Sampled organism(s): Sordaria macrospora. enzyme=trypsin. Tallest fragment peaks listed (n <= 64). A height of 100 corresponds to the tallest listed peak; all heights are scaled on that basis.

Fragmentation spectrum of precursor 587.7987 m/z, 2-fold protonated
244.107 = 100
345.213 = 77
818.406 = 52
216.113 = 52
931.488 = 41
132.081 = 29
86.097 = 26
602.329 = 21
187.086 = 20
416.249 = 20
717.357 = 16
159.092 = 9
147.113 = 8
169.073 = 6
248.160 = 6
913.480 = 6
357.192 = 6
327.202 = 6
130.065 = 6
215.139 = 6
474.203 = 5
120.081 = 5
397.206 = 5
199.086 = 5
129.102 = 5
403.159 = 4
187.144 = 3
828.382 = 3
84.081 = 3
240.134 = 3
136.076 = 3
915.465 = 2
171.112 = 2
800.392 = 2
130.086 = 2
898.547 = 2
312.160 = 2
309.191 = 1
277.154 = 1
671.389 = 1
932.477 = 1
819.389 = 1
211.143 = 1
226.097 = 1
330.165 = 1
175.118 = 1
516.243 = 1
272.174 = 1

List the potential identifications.
GWLTDWAPTK
Confidence in the match: 0.99

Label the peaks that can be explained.
147.11 (y1), 248.16 (y2), 345.21 (y3), 416.25 (y4), 602.33 (y5), 717.36 (y6), 818.41 (y7), 931.49 (y8), 244.11 (b2), 357.19 (b3), 129.10 (y1-H2O), 130.09 (y1-NH3), 327.20 (y3-H2O), 800.39 (y7-H2O), 913.48 (y8-H2O), 226.10 (b2-H2O), 216.11 (a2), 187.14 (internal-LT-CO), 215.14 (internal-LT), 330.17 (internal-LTD), 403.16 (internal-TDW), 516.24 (internal-WLTD), 84.08 (imm(K-NH3)), 86.10 (imm(L/I)), 159.09 (imm(W))

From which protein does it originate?
Ubiquitin-protein ligase E3A N-terminal zinc-binding domain-containing protein (SMACR_03295, A0A8S9A3Y0), residues 772 to 781.